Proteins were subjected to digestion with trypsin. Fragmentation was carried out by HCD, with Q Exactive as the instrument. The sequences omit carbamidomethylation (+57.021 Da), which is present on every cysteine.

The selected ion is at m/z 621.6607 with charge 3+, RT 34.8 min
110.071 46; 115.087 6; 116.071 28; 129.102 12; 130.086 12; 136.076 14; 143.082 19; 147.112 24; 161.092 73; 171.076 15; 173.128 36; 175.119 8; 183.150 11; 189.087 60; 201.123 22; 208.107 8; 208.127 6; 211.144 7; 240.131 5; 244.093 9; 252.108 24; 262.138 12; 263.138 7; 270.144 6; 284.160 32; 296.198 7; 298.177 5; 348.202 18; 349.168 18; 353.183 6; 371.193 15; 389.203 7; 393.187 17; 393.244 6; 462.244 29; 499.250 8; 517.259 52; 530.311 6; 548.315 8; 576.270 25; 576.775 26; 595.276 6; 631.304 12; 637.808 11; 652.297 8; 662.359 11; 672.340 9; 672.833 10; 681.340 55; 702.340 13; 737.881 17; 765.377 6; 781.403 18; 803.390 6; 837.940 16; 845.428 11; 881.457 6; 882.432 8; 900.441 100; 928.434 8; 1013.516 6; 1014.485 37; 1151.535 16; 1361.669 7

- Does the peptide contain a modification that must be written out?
  No reportable modification.

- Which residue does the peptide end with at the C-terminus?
  It is lysine (K).

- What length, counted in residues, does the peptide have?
  The peptide has 18 residues.

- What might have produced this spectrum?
  TSLSLPLHNPTANPASDK
Assignment confidence: 0.99
Alternative assignments: none close

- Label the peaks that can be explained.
  110.071 Imm-H; 129.102 y1-H2O+; 130.086 y1-NH3+; 147.112 y1+; 161.092 a2+; 171.076 b2-H2O+; 173.128 internal SL-CO; 183.150 internal LP-CO; 189.087 b2+; 201.123 internal SL; 211.144 internal LP; 252.108 internal HN; 262.138 y2+; 270.144 internal PTA; 284.160 b3-H2O+; 298.177 internal SLP; 348.202 internal PLH; 349.168 y3+; 371.193 b4-H2O+; 389.203 b4+; 393.187 y8-H2O++; 462.244 internal PLHN; 499.250 y5-H2O+; 517.259 y5+; 576.270 y11++; 576.775 y11++ M+1; 631.304 y6+; 672.340 y13-H2O++; 672.833 y13-NH3++; 681.340 y13++; 702.340 y7+; 737.881 y14++; 781.403 y15++; 803.390 y8+; 837.940 y16++; 881.457 y17++; 882.432 y9-H2O+; 900.441 y9+; 1014.485 y10+; 1151.535 y11+; 1361.669 y13+